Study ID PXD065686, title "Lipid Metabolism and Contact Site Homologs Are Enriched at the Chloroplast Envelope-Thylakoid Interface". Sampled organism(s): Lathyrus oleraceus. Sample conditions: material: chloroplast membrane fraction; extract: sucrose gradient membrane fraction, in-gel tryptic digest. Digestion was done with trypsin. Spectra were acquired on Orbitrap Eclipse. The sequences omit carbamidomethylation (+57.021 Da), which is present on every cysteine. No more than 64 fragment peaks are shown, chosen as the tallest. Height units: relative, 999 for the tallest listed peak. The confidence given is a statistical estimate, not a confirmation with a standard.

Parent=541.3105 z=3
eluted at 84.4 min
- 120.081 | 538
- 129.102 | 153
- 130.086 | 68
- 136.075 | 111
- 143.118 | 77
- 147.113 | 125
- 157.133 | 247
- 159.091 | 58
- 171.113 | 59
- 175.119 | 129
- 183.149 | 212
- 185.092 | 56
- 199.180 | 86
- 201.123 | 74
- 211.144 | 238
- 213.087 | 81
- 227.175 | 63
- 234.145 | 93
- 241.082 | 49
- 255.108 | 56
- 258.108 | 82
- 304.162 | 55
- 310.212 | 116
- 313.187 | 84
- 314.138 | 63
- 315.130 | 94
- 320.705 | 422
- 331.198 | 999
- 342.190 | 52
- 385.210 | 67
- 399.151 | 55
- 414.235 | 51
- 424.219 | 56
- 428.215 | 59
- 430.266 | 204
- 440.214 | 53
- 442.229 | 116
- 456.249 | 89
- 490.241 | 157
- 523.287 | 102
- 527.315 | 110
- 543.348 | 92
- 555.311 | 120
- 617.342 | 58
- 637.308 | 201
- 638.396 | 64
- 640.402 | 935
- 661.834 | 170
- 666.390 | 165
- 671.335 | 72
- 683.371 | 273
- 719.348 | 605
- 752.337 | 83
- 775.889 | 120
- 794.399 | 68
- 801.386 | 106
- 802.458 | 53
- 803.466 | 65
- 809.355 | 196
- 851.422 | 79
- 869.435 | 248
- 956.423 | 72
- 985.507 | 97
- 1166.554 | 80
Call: LGVDGIQEGIPLVPSK
Reliability: 99%
PTMs: none
Theoretical neutral mass: 1620.9087 Da
Error: +0.6 ppm
Share of listed intensity explained: 55%
Bonds covered: 12 of 15
Measured neutral mass: 1620.910 Da
Stretches of unproven order: L1-G2, V3-D4, E8-G9
Annotated peaks:
129.10,y1-18
130.09,y1-17
143.12,a2
147.11,y1
171.11,b2
183.15,IP-28 internal
185.09,PS internal
211.14,IP internal
234.15,y2
258.11,QE internal
310.21,PLV internal
313.19,y3-18
315.13,QEG internal
320.71,y6^2
331.20,y3
385.21,b4
414.24,a5
424.22,b5-18
428.22,GIQE internal
430.27,y4
442.23,b5
527.32,a6
543.35,y5
555.31,b6
640.40,y6
683.37,b7
794.40,b8-18
851.42,b9-18
869.44,b9